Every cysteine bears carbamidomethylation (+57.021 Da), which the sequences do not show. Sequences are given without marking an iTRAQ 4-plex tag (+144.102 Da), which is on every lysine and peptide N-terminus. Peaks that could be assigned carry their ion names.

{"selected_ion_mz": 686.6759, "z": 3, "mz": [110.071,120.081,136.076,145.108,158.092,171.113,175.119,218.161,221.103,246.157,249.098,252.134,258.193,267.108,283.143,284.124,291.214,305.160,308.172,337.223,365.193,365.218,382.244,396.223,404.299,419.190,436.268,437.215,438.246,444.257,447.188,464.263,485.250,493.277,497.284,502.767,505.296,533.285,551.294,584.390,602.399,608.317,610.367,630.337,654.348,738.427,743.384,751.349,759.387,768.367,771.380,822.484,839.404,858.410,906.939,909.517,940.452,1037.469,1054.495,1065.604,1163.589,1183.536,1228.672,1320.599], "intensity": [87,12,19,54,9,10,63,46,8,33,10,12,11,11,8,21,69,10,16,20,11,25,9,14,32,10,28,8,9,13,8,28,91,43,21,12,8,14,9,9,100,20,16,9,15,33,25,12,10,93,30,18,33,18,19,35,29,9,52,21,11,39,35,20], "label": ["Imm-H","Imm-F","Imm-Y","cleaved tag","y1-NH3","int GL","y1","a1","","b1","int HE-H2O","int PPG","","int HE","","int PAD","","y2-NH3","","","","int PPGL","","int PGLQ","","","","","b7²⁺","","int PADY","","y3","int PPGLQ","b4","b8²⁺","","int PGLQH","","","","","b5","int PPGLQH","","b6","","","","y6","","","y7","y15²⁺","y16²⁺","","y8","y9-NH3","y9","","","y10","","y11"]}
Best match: TPPGLQHENTAPADYFR
ID confidence: 99%
PTMs: only the fixed ones | Mass error: -1.4 ppm | Bond coverage: 12 of 16 | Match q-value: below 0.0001 | Neutral mass: 2057.006 Da | Stretches of unproven order: P3-G4, P12-D14, Y15-F16

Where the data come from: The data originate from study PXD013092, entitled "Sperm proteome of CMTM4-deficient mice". The sample analysed here came from Mus musculus. The enzyme used for digestion was trypsin. For these measurements the instrument was Q Exactive.